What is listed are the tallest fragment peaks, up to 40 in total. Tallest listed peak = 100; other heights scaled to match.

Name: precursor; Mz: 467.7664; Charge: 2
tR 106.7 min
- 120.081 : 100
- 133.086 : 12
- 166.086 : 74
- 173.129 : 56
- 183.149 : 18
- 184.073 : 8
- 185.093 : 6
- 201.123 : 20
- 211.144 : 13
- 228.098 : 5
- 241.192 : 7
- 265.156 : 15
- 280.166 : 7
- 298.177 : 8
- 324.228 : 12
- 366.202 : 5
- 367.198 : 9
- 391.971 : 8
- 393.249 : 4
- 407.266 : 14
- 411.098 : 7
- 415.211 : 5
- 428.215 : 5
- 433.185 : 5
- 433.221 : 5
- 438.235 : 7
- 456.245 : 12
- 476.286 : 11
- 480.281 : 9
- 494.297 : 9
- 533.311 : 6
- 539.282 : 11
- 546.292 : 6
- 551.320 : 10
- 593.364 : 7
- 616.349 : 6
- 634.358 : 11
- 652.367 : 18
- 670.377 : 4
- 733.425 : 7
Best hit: LSPLSATVF (confidence 99%)
Mods: none | Elemental formula: C44H71N9O13 | Mass error: +1.2 ppm | Matched intensity: 66% | Bonds covered: 5 of 8 | Precursor neutral mass: 933.518 Da | Residues whose order the peaks leave open: L1-S2, L4-A6
Matched peaks: y1 at 166.086 | y2 at 265.156 | y3 at 366.202 | b2 at 201.123 | b3 at 298.177 | b7 at 670.377 | b3-H2O at 280.166 | b4-H2O at 393.249 | b5-H2O at 480.281 | b6-H2O at 551.320 | b7-H2O at 652.367 | a2 at 173.129 | PL-CO internal at 183.149 | SP internal at 185.093 | PL internal at 211.144 | immonium F at 120.081

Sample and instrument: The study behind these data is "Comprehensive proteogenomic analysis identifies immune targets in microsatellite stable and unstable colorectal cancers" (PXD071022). Source species: Homo sapiens. Sample conditions: material: primary tumor tissue (colon); clinical group: colorectal adenocarcinoma; extract: HLA class I peptides (W6/32 immunoprecipitation). Digestion: none; peptides measured without protease treatment. The instrument was Orbitrap Ascend.